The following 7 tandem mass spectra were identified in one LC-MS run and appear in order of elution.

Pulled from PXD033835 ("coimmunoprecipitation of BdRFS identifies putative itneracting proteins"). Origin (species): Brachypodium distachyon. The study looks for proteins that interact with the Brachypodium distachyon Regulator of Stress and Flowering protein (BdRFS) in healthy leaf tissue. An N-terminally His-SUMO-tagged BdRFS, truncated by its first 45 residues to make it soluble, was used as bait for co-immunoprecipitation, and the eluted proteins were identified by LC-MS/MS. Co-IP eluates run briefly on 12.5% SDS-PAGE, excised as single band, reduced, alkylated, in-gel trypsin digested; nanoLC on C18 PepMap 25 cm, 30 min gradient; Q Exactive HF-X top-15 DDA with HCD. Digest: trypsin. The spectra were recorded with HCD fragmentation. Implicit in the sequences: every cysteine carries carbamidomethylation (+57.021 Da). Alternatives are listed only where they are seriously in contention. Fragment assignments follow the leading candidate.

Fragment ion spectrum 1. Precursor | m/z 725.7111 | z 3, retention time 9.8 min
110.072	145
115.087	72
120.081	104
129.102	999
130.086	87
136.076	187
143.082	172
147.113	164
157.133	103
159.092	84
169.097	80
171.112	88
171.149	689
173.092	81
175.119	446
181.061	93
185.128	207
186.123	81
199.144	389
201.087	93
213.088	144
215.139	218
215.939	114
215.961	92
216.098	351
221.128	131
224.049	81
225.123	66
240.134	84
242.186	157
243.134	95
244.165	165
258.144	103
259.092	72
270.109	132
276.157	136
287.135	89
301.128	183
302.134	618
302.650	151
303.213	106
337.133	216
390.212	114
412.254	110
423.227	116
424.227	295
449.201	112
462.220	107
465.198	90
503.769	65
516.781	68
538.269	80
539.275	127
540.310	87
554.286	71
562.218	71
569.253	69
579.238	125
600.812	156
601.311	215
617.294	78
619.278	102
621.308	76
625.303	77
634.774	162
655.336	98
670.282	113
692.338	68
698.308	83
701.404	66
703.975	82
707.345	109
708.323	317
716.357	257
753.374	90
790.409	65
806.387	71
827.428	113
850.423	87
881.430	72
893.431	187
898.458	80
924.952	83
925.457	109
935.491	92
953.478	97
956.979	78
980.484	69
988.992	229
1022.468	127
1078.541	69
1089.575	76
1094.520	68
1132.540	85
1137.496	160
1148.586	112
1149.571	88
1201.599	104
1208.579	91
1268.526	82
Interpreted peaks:
y1-H2O	129.102
a2	171.149
b2	199.144
y18++	988.992
imm Y	136.076
y1	147.113
a3	242.186
y2	276.157
y16++ isotope	925.457
y4	462.220
y2-H2O	258.144
y17++	953.478
y6	753.374
y1-NH3	130.086
y16++	924.952
y7	881.430
y18-NH3++	980.484
y13++	790.409
Leading candidate: VVAGPGDKPM[+15.9949]INVQYKGEEK - probable, 90%
Modified residues: oxidation on M10
Mass error: +3.4 ppm
Matched intensity: 27%
Bonds covered: 9 of 19
Neutral mass: 2174.111 Da
Stretches of unproven order: P5-D7, K8-V13, Y15-K16, G17-E18

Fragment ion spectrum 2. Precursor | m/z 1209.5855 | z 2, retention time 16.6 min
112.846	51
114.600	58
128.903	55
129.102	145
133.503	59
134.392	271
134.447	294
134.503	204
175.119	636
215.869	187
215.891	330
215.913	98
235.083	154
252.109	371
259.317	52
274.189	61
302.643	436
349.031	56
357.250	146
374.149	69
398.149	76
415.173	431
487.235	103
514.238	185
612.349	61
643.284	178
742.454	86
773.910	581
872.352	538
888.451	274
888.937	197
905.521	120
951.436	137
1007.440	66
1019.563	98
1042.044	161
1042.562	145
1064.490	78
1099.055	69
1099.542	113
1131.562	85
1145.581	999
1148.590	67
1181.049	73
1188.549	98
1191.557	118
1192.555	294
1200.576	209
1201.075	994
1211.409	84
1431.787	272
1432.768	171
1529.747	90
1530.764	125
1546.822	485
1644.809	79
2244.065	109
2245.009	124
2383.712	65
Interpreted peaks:
prec-NH3++	1201.075
y1	175.119
y13++	773.910
b8	872.352
y13	1546.822
b3	415.173
b2	252.109
y16++	888.451
prec-H2O++	1200.576
b4	514.238
b5	643.284
b2-NH3	235.083
y7	905.521
b20	2244.065
y8	1019.563
y6	742.454
y9-NH3	1131.562
y14-NH3	1644.809
b19-NH3++	1064.490
b3-NH3	398.149
y9	1148.590
b18-H2O++	1007.440
y5-NH3	612.349
y2	274.189
Leading candidate: NHYVEGGDAGNRENYINQLVR - confident, 99%
Modified residues: none
Mass error: +3.8 ppm
Matched intensity: 50%
Bonds covered: 11 of 20
Neutral mass: 2417.156 Da
Stretches of unproven order: N1-H2, G6-D8, A9-R12, I16-L19

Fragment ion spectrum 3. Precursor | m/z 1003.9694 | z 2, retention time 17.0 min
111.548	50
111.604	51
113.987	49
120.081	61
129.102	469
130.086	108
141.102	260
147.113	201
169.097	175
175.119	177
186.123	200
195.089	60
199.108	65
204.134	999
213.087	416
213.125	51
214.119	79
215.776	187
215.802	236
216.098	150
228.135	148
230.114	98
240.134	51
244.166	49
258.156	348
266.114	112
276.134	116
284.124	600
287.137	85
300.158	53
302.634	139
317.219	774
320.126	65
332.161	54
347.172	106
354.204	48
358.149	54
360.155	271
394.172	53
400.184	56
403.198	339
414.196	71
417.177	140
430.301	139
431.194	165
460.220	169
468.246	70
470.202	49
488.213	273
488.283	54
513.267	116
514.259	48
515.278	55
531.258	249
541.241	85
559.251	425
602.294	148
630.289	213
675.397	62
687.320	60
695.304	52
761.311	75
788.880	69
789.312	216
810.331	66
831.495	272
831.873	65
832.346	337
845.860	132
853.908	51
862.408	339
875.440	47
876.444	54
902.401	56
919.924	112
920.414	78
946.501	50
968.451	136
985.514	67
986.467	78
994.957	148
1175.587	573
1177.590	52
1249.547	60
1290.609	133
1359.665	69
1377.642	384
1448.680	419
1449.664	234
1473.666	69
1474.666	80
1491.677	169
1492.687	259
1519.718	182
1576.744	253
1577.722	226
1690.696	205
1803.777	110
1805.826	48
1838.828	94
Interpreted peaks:
y2	204.134
y3	317.219
b3	284.124
y11	1175.587
y1-H2O	129.102
b6	559.251
y14	1448.680
int(PD)	213.087
y13	1377.642
a4	403.198
y17++	862.408
b9	832.346
b5	488.213
y7	831.495
int(PDF)	360.155
a2	141.102
y16	1576.744
a6	531.258
b16++	789.312
b7	630.289
b17	1690.696
y1	147.113
y2-H2O	186.123
y15	1519.718
b2	169.097
a5	460.220
b4	431.194
a7	602.294
prec-H2O++	994.957
int(PDFG)	417.177
y4	430.301
y19++	968.451
y12	1290.609
b17++	845.860
int(FGA)	276.134
y18++	919.924
b3-H2O	266.114
b18	1803.777
y1-NH3	130.086
int(FGAA)	347.172
int(AAS)	230.114
y18	1838.828
b6-H2O	541.241
int(GAAS)	287.137
y16++	788.880
y9-H2O	985.514
int(DFG)	320.126
imm F	120.081
b18++	902.401
int(RNMI)	515.278
b5-H2O	470.202
Leading candidate: APDFGAASDGDGDRNMIIGK - confident, 99%
Modified residues: none
Mass error: +3.9 ppm
Matched intensity: 72%
Bonds covered: 14 of 19
Neutral mass: 2005.924 Da
Stretches of unproven order: G10-D13, R14-M16

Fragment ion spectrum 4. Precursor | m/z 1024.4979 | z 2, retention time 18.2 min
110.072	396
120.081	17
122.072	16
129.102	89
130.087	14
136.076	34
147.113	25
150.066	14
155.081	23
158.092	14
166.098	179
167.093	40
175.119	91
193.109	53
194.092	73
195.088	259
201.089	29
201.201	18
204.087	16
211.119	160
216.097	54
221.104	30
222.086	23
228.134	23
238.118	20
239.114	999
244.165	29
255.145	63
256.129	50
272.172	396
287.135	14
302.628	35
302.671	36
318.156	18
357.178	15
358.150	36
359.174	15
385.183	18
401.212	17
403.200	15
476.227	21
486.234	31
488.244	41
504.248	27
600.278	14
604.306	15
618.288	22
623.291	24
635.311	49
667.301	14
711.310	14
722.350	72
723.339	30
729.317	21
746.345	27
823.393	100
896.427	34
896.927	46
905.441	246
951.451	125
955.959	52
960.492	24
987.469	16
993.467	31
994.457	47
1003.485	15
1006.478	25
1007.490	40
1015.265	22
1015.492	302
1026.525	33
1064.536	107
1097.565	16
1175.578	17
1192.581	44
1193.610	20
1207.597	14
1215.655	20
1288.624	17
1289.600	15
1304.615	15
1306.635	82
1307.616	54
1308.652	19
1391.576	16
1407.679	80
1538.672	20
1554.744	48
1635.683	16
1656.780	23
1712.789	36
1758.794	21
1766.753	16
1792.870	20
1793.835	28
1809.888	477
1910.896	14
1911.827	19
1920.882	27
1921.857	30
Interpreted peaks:
b2	239.114
y16	1809.888
imm H	110.072
y2	272.172
prec-H2O++	1015.492
y16++	905.441
a2	211.119
y8	951.451
y9	1064.536
y7	823.393
y1	175.119
y11	1306.635
y12	1407.679
y6	722.350
y2-NH3	255.145
int(TN)	216.097
y17++	955.959
int(TPG)	256.129
y5	635.311
y13	1554.744
y16-NH3++	896.927
y10	1192.581
y4	488.244
y16-H2O++	896.427
b2-H2O	221.104
int(PGTFT)	504.248
b6-H2O	623.291
int(PG)	155.081
y5-NH3	618.288
b16-H2O	1758.794
b5-H2O	476.227
int(TPG-H2O)	238.118
y16-NH3	1792.870
b12-H2O	1308.652
b3-H2O	318.156
y10-NH3	1175.578
imm F	120.081
y3	401.212
y11-H2O	1288.624
int(TPGT)	357.178
int(PGTF)	403.200
y11-NH3	1289.600
b11-H2O++	604.306
y17	1910.896
y1-NH3	158.092
b11-H2O	1207.597
Leading candidate: HTPGTFTNQLQTSFSEPR - confident, 99%
Modified residues: none
Mass error: +2.6 ppm
Matched intensity: 71%
Bonds covered: 15 of 17
Neutral mass: 2046.981 Da
Stretches of unproven order: P3-T5

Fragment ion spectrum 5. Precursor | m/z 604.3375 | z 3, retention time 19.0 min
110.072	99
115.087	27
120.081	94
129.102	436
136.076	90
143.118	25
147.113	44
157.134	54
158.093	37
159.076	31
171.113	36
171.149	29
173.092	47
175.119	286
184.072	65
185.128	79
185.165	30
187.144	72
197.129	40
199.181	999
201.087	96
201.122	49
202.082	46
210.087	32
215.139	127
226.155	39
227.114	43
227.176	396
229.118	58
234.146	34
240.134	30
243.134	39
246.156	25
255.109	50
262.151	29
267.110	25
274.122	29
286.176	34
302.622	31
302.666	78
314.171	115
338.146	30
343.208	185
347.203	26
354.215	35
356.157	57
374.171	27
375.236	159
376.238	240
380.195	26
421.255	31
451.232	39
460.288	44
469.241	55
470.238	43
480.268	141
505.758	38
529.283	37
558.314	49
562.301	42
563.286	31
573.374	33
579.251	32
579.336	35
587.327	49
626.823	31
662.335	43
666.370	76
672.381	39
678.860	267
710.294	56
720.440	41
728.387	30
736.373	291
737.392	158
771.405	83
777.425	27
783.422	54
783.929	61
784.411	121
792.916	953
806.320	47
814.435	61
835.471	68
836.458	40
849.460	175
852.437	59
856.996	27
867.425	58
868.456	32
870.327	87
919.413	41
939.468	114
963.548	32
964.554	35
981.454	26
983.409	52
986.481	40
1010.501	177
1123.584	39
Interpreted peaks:
a2	199.181
y13++	792.916
b2	227.176
y12++	736.373
y1	175.119
y11++	678.860
y14++	849.460
int(TI)	215.139
imm H	110.072
imm F	120.081
int(TI-CO)	187.144
y6	814.435
int(LD)	229.118
int(LD-CO)	201.122
y4	558.314
y8	986.481
int(TI-H2O)	197.129
y1-NH3	158.093
y9-NH3++	563.286
y3	421.255
Leading candidate: LILDTIRGDQQHFVR - confident, 99%
Modified residues: none
Mass error: +3.1 ppm
Matched intensity: 46%
Bonds covered: 9 of 14
Neutral mass: 1809.991 Da
Stretches of unproven order: T5-R7, G8-D9, F13-V14
Probable co-eluting peptide: PKQIHEIKDFLLTAR (3+), giving b2 226.155, y2 246.156, y3 347.203, b3 354.215, y4 460.288, y5 573.374, y6 720.440, y7 835.471

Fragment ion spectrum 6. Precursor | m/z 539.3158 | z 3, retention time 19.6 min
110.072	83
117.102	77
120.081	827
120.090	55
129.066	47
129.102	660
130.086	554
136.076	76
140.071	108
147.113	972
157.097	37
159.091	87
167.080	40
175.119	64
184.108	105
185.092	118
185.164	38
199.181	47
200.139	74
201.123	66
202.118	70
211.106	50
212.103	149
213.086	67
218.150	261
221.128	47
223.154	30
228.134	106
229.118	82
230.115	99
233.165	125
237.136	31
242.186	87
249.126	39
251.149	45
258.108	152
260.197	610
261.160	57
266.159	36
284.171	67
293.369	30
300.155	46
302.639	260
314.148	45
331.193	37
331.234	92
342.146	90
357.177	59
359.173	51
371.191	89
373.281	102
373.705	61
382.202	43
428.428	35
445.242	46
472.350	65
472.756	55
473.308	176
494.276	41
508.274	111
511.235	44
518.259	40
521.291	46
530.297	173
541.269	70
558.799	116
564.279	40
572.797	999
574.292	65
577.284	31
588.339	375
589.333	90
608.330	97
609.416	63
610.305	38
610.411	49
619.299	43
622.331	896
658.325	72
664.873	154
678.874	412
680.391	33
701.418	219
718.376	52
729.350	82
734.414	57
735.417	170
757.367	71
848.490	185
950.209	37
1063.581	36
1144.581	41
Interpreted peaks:
b11++	572.797
y1	147.113
b12++	622.331
imm F	120.081
y1-H2O	129.102
y2	260.197
y1-NH3	130.086
b13++	678.874
b14++	735.417
int(AEG)	258.108
int(FL-CO)	233.165
b10++	508.274
y3	373.281
y12-NH3++	608.330
int(LGAE)	371.191
y2-H2O	242.186
int(EV)	229.118
b7-NH3	757.367
int(EV-CO)	201.123
y4	472.350
int(GAEV)	357.177
int(FL)	261.160
b9++	472.756
int(EV-H2O)	211.106
int(GA)	129.066
int(AEV)	300.155
b11	1144.581
b11-NH3++	564.279
b6-NH3	610.305
Leading candidate: RRAEGGFLGAEVILK - probable, 90%
Modified residues: none
Mass error: +3.1 ppm
Matched intensity: 59%
Bonds covered: 6 of 14
Neutral mass: 1614.926 Da
Stretches of unproven order: R1-G9

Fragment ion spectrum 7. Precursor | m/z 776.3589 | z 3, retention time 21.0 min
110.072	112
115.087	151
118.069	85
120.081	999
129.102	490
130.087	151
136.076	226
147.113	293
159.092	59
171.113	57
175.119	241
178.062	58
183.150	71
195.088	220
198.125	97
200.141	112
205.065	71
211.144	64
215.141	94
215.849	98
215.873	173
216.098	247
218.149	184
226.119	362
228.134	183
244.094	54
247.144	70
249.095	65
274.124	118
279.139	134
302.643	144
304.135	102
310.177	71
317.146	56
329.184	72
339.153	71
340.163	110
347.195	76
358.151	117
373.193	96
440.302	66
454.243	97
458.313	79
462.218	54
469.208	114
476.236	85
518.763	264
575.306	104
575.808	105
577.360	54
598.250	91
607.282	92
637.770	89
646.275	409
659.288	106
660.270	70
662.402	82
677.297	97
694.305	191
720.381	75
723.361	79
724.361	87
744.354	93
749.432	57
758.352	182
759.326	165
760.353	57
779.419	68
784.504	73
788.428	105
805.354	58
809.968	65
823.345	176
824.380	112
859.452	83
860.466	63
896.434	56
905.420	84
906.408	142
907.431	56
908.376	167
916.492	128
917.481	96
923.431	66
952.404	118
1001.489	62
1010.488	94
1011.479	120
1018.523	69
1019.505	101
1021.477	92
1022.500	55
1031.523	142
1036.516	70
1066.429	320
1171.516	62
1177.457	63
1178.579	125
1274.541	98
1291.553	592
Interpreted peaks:
imm F	120.081
y11	1291.553
y1-H2O	129.102
y11++	646.275
int(PQ)	226.119
y9	1066.429
y1	147.113
b2	216.098
y6	694.305
y2	218.149
b8-H2O	758.352
y7	823.345
b8-NH3	759.326
y1-NH3	130.087
b9-NH3	906.408
y8	952.404
int(PQNE)	469.208
y2-H2O	200.141
int(PQN)	340.163
b7-H2O	659.288
int(VGM[+15.9949])	304.135
b10-NH3	1019.505
y11-NH3	1274.541
int(PQ-CO)	198.125
b7	677.297
y5	607.282
int(PQNEE)	598.250
y11-NH3++	637.770
y4	476.236
b9-H2O	905.420
y3	347.195
y3-H2O	329.184
int(LP-CO)	183.150
int(GM[+15.9949])	205.065
b10	1036.516
int(VF)	247.144
b7-NH3	660.270
b9	923.431
int(LP)	211.144
y10-NH3	1177.457
y7-H2O	805.354
b3	317.146
int(NE)	244.094
Leading candidate: TNTGVGM[+15.9949]VFLPQNEESMEEAK - confident, 99%
Modified residues: oxidation on M7
Mass error: +3.9 ppm
Matched intensity: 56%
Bonds covered: 14 of 20
Neutral mass: 2326.055 Da
Stretches of unproven order: T1-N2, G4-M7, V8-F9, P11-Q12